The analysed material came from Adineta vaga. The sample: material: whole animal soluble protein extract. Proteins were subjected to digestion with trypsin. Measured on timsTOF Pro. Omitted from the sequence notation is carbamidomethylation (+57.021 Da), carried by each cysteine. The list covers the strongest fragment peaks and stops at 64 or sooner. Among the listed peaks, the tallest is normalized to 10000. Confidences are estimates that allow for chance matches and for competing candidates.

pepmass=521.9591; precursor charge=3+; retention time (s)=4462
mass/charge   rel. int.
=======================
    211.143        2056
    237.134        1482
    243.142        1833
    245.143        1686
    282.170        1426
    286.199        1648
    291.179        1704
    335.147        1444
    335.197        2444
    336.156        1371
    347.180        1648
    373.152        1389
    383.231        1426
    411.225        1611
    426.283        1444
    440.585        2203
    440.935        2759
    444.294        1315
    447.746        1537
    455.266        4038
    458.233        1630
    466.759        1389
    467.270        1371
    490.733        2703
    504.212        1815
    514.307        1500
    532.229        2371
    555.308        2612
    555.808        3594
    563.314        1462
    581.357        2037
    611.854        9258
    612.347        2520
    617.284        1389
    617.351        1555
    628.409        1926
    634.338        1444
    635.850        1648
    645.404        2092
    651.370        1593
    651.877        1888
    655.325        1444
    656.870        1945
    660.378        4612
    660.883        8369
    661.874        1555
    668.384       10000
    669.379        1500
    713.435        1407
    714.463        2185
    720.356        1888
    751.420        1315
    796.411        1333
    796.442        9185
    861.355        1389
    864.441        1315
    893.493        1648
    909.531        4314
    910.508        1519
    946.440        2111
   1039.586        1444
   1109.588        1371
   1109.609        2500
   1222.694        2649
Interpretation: PFPLAELQSHVVAR
Certainty: high, 99%
Mass error: -0.9 ppm
Intensity explained: 42%
Bond coverage: 8 of 13
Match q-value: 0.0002
Precursor neutral mass: 1562.855 Da
Cleavage: one end was not made by the enzyme
Order not shown by the fragments: P1-F2, A5-E6, V11-R14
Interpreted peaks:
291.18 → y5²⁺
411.23 → PLAE internal
426.28 → y4-H2O
440.59 → y12³⁺
444.29 → y4
455.27 → b4
555.31 → y10²⁺
555.81 → y10²⁺ 13C
581.36 → y5
611.85 → y11²⁺
660.38 → y12²⁺
668.38 → y6
796.44 → y7
909.53 → y8
1109.61 → y10
1222.69 → y11